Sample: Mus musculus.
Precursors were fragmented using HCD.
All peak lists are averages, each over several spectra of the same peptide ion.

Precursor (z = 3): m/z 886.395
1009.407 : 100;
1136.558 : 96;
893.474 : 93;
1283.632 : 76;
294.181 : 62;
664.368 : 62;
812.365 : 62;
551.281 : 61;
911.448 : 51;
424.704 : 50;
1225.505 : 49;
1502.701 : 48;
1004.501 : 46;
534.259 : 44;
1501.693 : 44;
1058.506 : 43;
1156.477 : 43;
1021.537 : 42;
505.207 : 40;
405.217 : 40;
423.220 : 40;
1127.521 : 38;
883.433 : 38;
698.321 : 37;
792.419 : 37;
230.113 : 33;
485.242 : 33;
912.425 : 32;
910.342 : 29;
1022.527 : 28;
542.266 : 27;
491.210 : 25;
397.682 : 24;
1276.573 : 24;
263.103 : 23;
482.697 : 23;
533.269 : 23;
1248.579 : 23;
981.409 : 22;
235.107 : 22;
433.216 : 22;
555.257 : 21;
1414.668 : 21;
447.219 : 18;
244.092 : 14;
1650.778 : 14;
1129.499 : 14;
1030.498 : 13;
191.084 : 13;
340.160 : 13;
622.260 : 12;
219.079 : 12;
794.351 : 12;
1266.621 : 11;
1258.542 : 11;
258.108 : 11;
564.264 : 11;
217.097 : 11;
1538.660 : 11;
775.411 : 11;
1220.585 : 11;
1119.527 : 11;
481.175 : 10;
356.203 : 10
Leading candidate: RAGAEGS[Phospho]SNVFSMFDQTQIQEFK (prob. 0.70); alternatively RAGAEGSS[Phospho]NVFSMFDQTQIQEFK (prob. 0.25)
Protein: Myosin regulatory light chain 11 (Myl11, P97457) | Location: 9-31 | Species: Mus musculus
Fragment ions (best match): b10 1009.407, y9 1136.558, y7 893.474, y10 1283.632, y2 294.181, y5 664.368, b9-H3PO4 812.365, y4 551.281, b12-H2O 1225.505, y12 iso1 1502.701, y8-NH3 1004.501, y4-NH3 534.259, y12 1501.693, b11-H3PO4 1058.506, b11 1156.477, y8 1021.537, b10 2+ 505.207, y3-H2O 405.217, y3 423.220, b8-H3PO4 698.321, y6 792.419, int QT 230.113, b5 485.242, b9 910.342, y8 iso1 1022.527, b6 542.266, b13-H3PO4 1276.573, int FD 263.103, y4-H2O 533.269, a10 981.409, int FS 235.107, y11 1414.668, int DQ 244.092, int SM-CO 191.084, b12 2+ 622.260, int SM 219.079, int QE 258.108, int FS-H2O 217.097, b15-H3PO4 1538.660, y9-NH3 1119.527, int SMFD 481.175, b4 356.203